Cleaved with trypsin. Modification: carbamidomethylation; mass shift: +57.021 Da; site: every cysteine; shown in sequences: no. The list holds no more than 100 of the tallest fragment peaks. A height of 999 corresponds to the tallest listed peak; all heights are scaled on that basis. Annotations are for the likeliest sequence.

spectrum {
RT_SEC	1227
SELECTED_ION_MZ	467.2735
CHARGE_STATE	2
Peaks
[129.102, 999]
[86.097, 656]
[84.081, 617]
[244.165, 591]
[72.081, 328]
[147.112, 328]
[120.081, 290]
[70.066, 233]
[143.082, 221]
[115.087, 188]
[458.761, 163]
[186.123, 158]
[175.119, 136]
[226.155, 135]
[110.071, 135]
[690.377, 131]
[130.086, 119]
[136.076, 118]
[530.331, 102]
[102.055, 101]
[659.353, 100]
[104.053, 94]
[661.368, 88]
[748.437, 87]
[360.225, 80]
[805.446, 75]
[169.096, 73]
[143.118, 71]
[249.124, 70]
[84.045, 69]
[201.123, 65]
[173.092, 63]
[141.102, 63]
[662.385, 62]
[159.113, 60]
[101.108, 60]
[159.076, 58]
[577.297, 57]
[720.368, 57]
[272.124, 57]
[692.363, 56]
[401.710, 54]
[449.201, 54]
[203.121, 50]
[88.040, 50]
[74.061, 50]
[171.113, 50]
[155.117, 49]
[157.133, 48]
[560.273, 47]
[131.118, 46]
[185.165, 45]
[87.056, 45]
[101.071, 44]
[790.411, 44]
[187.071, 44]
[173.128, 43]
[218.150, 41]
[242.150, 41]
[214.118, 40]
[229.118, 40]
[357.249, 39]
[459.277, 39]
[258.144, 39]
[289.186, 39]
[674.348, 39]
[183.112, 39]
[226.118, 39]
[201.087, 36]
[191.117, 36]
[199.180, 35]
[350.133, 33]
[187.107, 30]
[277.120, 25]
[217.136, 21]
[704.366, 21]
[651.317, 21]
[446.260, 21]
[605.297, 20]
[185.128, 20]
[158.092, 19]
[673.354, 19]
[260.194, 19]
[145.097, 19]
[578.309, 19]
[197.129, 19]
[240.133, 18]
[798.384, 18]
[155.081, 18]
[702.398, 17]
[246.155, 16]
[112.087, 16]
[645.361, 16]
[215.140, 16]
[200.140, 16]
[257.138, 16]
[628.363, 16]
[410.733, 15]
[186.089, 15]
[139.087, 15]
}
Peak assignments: y(1)+ +K = 147.11, y(2)+ +P = 244.17, y(3)+ +L = 357.25, y(7)+ = 805.45, b(2)+ +KG = 186.12, b(5)+ +EYV = 577.30, b(6)+ +L = 690.38, y(1)-H2O+ = 129.10, y(1)-NH3+ = 130.09, y(2)-H2O+ = 226.16, b(2)-NH3+ = 169.10, b(5)-NH3+ = 560.27, b(6)-NH3+ = 673.35, a(1)+ = 101.11, a(6)+ = 662.39, precursor-NH3++ = 458.76, internal-GEY = 350.13, internal-GEYV = 449.20, P immonium = 70.07, V immonium = 72.08, E-H2O immonium = 84.05, K-NH3 immonium = 84.08, L/I immonium = 86.10, E immonium = 102.06, Y immonium = 136.08
Top candidate: KGEYVLPK, 95%
Modified residues: none
Theoretical neutral mass: 932.5331 Da
Error: -0.7 ppm
Cleavages seen: 5 of 7
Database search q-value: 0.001
Precursor neutral mass: 932.532 Da
Residues whose order the peaks leave open: E3-V5